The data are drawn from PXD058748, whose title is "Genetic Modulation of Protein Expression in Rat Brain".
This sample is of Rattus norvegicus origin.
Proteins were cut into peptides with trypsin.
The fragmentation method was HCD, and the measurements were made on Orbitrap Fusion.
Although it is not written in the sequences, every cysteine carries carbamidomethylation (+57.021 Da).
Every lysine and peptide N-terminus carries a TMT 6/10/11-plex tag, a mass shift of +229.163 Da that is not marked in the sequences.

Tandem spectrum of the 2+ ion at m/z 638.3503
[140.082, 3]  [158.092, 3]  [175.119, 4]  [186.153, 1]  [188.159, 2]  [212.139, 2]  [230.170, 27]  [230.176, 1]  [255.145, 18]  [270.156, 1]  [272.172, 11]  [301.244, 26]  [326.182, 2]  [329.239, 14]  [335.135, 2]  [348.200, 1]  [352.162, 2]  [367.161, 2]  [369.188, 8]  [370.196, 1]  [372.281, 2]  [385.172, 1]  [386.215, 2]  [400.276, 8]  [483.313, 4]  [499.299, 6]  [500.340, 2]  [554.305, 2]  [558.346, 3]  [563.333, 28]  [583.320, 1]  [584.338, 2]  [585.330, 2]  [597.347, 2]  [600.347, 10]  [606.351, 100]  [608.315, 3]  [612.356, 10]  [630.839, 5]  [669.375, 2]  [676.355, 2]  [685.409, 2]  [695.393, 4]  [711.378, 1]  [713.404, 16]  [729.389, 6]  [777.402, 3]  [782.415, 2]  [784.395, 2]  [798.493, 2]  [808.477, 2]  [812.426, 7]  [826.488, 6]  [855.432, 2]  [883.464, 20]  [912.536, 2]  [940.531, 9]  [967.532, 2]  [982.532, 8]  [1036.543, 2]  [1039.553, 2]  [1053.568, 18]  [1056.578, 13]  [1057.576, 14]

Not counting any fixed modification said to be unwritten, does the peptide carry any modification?
Yes, the peptide is modified: oxidation on M3.

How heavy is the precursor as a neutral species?
Evaluating 2 × (m/z − 1.00728) gives 1274.686 Da.

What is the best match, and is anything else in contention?
1. VAM(ox)ETINPR, confident, 99%

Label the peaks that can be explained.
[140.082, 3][unknown]  [158.092, 3][y1-NH3]  [175.119, 4][y1]  [186.153, 1][unknown]  [188.159, 2][unknown]  [212.139, 2][unknown]  [230.170, 27][intact tag]  [230.176, 1][unknown]  [255.145, 18][y2-NH3]  [270.156, 1][unknown]  [272.172, 11][y2]  [301.244, 26][a1]  [326.182, 2][unknown]  [329.239, 14][b1]  [335.135, 2][unknown]  [348.200, 1][unknown]  [352.162, 2][unknown]  [367.161, 2][unknown]  [369.188, 8][y3-NH3]  [370.196, 1][unknown]  [372.281, 2][a2]  [385.172, 1][unknown]  [386.215, 2][y3]  [400.276, 8][b2]  [483.313, 4][b3-CH4SO]  [499.299, 6][y4]  [500.340, 2][unknown]  [554.305, 2][unknown]  [558.346, 3][unknown]  [563.333, 28][unknown]  [583.320, 1][y5-NH3]  [584.338, 2][unknown]  [585.330, 2][unknown]  [597.347, 2][unknown]  [600.347, 10][y5]  [606.351, 100][prec-CH4SO++]  [608.315, 3][unknown]  [612.356, 10][b4-CH4SO]  [630.839, 5][unknown]  [669.375, 2][unknown]  [676.355, 2][b4]  [685.409, 2][unknown]  [695.393, 4][unknown]  [711.378, 1][y6-H2O]  [713.404, 16][b5-CH4SO]  [729.389, 6][y6]  [777.402, 3][b5]  [782.415, 2][unknown]  [784.395, 2][unknown]  [798.493, 2][unknown]  [808.477, 2][unknown]  [812.426, 7][y7-CH4SO]  [826.488, 6][b6-CH4SO]  [855.432, 2][unknown]  [883.464, 20][y8-CH4SO]  [912.536, 2][unknown]  [940.531, 9][b7-CH4SO]  [967.532, 2][unknown]  [982.532, 8][unknown]  [1036.543, 2][unknown]  [1039.553, 2][unknown]  [1053.568, 18][unknown]  [1056.578, 13][unknown]  [1057.576, 14][unknown]

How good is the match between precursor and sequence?
Calculation gives m/z 638.3501, hence an error of +0.4 ppm.

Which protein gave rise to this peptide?
Elongator complex protein 1 (Elp1, Q8VHU4), residues 824 to 832 (not unique: other genes encoding it, 1).

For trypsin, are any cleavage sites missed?
Zero missed sites.

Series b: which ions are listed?
b1, b2, b4 and b5.